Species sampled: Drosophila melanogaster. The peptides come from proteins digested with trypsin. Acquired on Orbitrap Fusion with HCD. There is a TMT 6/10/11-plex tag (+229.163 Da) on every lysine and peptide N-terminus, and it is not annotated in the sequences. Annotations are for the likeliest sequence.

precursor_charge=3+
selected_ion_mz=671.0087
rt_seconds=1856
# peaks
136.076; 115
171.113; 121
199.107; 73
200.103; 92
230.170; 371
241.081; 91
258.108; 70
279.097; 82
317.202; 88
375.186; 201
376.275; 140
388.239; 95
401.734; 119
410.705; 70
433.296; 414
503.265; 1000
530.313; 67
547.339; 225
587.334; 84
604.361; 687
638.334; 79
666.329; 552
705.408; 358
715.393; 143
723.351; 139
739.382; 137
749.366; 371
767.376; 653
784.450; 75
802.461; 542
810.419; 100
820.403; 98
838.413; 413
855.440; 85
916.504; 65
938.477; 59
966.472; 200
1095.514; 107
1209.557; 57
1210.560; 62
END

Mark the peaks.
376.275 = y1 | 433.296 = y2 | 547.339 = y3 | 604.361 = y4 | 705.408 = y5 | 802.461 = y6 | 401.734 = y6(2+) | 916.504 = y7 | 317.202 = b1 | 388.239 = b2 | 503.265 = b3 | 666.329 = b4 | 767.376 = b5 | 838.413 = b6 | 966.472 = b7 | 1095.514 = b8 | 1209.557 = b9 | 530.313 = y3-NH3 | 587.334 = y4-NH3 | 784.450 = y6-H2O | 749.366 = b5-H2O | 820.403 = b6-H2O | 638.334 = a4 | 739.382 = a5 | 810.419 = a6 | 938.477 = a7 | 171.113 = internal PT-CO | 199.107 = internal PT | 200.103 = internal AQ | 258.108 = internal QE | 279.097 = internal DY | 136.076 = Y immonium | 230.170 = intact tag | 1210.560 = b9 isotope

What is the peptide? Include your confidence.
SADYTAQENPTGNGK, probability 0.99

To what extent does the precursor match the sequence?
Error in ppm: -0.9 (calculated m/z 671.0093).

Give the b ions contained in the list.
b1, b2, b3, b4, b5, b6, b7, b8 and b9.